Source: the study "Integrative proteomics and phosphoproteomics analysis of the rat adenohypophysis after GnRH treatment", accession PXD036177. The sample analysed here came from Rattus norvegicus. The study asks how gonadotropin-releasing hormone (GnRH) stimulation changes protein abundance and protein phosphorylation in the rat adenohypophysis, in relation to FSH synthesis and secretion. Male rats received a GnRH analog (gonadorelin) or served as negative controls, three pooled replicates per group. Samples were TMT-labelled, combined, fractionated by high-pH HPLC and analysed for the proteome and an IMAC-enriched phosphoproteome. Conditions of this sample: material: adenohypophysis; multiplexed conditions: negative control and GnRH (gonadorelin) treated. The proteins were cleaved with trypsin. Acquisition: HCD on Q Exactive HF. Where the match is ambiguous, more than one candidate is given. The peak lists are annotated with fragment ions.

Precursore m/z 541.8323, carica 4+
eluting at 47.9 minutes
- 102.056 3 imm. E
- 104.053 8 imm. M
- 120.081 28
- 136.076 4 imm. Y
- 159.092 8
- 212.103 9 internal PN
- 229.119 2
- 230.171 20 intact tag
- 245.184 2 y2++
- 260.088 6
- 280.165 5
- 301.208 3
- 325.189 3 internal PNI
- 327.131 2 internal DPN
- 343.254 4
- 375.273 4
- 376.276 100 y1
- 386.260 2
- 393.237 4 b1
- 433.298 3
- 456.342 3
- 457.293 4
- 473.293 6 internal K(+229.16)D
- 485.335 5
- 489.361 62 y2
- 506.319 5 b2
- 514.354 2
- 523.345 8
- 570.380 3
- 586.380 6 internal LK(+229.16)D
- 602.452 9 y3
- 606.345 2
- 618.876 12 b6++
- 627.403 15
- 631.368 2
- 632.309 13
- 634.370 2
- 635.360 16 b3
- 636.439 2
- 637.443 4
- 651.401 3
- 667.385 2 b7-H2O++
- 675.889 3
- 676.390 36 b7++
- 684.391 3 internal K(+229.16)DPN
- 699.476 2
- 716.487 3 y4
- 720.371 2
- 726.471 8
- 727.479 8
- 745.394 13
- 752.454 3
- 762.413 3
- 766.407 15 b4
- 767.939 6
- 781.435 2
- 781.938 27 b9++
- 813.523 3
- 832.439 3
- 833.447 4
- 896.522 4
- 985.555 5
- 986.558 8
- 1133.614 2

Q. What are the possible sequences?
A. (+229.16)-YLEMLK(+229.16)DPNIIK(+229.16), confident, 99%
Apparently also in the isolation window: (+229.16)-LNLGVSGDFIK(+229.16) (3+), giving b3 at 570.380, b4 at 627.403, b5 at 726.471, b8 at 985.555